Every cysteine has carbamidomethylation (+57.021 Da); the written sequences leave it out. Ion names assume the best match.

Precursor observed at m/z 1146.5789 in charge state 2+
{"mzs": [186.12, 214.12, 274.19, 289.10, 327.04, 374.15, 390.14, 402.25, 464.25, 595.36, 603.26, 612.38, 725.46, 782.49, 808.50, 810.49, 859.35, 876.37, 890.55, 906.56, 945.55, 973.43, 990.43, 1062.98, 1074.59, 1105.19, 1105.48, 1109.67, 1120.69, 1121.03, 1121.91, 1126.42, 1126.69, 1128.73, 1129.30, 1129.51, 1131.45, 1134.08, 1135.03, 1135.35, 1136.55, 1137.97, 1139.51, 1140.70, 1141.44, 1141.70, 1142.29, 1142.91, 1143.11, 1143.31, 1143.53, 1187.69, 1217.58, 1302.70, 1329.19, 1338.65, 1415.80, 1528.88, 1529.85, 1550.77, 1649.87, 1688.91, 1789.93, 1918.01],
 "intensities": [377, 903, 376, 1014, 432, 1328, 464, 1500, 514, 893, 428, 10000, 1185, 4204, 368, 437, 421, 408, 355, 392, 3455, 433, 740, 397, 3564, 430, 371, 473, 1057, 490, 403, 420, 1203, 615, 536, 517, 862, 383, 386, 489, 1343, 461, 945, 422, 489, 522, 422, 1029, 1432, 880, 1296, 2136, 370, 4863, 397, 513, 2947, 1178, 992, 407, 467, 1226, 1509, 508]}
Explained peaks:
y2 +VR: 274.19
y3 +Q: 402.25
y5 +PI: 612.38
y6 +L: 725.46
y7 +G: 782.49
y8 +Y: 945.55
y9 +E: 1074.59
y10 +L: 1187.69
y11 +D: 1302.70
y12 +L: 1415.80
y13 +L: 1528.88
y14 +C: 1688.91
y16 +QT: 1918.01
b2 +NV: 214.12
b3 +C: 374.15
b5 +QT: 603.26
b7 +CL: 876.37
b10 +LDL: 1217.58
y5-17: 595.36
b7-17: 859.35
a2: 186.12
int CQ: 289.10
int CQT: 390.14
Proposed sequence: NVCQTCLLDLEYGLPIQVR at M+1, probability 0.90
Mods: only the fixed ones
Chemical formula: C99H163N27O31S2
Calculated mass: 2290.1450 Da
Share of listed intensity explained: 63%
Backbone bonds with an ion: 14 of 18
Species: Homo sapiens
Observed mass: 2291.143 Da (M+1 peak)
Stretches of unproven order: N1-V2, Q4-T5, P15-I16, V18-R19

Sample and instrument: Species of origin: Homo sapiens. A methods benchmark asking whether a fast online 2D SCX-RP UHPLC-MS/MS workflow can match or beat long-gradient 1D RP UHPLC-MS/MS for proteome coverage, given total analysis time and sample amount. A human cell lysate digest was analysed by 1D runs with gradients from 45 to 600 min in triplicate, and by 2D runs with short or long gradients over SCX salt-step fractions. The sample: material: cell lysate tryptic digest; method: 1D RP UHPLC-MS/MS, 360 min gradient. Proteins were proteolysed with trypsin. Fragmentation | HCD.